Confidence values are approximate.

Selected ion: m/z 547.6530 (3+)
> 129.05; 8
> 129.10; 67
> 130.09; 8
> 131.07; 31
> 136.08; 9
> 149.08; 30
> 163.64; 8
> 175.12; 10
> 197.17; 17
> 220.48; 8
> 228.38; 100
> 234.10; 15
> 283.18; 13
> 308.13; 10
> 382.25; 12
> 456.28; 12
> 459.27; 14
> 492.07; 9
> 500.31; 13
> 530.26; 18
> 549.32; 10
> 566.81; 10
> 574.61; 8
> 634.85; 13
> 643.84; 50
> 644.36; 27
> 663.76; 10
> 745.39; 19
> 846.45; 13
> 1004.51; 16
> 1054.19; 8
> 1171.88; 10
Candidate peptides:
1) KLLPGKGTTGTQLNGR, probability 90%
Theoretical neutral mass: 1639.9370 Da | Precursor error: +0.1 ppm | Cleavages seen: 7 of 15 | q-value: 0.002 | Taxon: Homo sapiens | Stretches of unproven order: K1-L3, P4-G5, G7-T8, G10-Q12, L13-G15
Peak identities:
y1	175.12
int. PGK	283.18
y4	459.27
y11 2+	566.81
y13-H2O 2+	634.85
y13 2+	643.84
y7	745.39
y8	846.45
y10	1004.51

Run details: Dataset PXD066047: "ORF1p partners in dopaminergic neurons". Organisms in this study: Homo sapiens and Mus musculus. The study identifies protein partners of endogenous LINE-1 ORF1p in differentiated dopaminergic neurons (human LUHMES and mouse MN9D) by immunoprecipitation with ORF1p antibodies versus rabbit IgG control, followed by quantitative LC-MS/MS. Protease: trypsin. Instrument: Orbitrap Exploris 480, HCD.